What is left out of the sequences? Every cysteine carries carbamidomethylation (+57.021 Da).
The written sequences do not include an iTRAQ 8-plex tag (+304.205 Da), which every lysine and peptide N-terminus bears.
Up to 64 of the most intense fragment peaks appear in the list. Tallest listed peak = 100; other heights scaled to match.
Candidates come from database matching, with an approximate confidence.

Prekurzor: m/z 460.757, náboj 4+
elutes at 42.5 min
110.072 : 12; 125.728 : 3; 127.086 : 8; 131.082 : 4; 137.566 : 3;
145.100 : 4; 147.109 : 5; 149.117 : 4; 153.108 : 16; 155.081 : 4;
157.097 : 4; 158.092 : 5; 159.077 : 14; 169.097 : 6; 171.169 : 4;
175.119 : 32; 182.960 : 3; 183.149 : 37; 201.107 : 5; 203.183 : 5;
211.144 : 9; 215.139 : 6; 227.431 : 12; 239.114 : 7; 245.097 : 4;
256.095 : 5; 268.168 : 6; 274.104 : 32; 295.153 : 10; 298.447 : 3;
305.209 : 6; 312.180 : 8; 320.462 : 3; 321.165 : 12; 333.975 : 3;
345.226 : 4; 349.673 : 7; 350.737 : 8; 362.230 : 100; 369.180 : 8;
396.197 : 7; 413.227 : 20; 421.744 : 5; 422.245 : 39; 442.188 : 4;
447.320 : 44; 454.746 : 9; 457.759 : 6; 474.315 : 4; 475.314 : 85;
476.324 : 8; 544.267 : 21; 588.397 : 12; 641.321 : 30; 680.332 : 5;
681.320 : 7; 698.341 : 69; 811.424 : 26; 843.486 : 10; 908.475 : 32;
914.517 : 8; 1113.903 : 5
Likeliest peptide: GLLTGDAPLGPMTHR [very strong]
Modifications: only the fixed ones
Chemical formula: C73[13C]7H134N23[15N]O23S
Theoretical neutral mass: 1838.9980 Da
Explained intensity: 80%
Bonds covered: 11 of 14
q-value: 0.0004
Measured neutral mass: 1838.999 Da
Order taken from the database: T4-A7
Peaks accounted for:
110.072: imm H
127.086: int. GP-CO
131.082: int. TG-CO
155.081: int. GP
158.092: y(1)-NH3
159.077: int. TG
169.097: int. AP
175.119: y(1)
183.149: int. PL-CO
211.144: int. PL
215.139: int. LT
239.114: int. TH
256.095: int. TGD-H2O
268.168: int. PLG
274.104: int. TGD
295.153: y(2)-NH3
312.180: y(2)
321.165: y(5)++
349.673: y(6)++
362.230: b(1)
396.197: y(3)-NH3
413.227: y(3)
447.320: a(2)
454.746: y(8)++
475.314: b(2)
544.267: y(4)
588.397: b(3)
641.321: y(5)
680.332: y(6)-H2O
681.320: y(6)-NH3
698.341: y(6)
811.424: y(7)
843.486: b(6)-H2O
908.475: y(8)
914.517: b(7)-H2O

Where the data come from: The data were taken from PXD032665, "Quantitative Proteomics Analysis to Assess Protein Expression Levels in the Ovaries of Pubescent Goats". The sample was obtained from Capra hircus. Ovarian proteins extracted, trypsin digested, iTRAQ labelled and pooled; Easy-nLC 1200 C18 nano-LC (60 min gradient) coupled to Orbitrap Exploris 480, nano-ESI positive, data-dependent acquisition with HCD. Proteolysis was carried out with trypsin.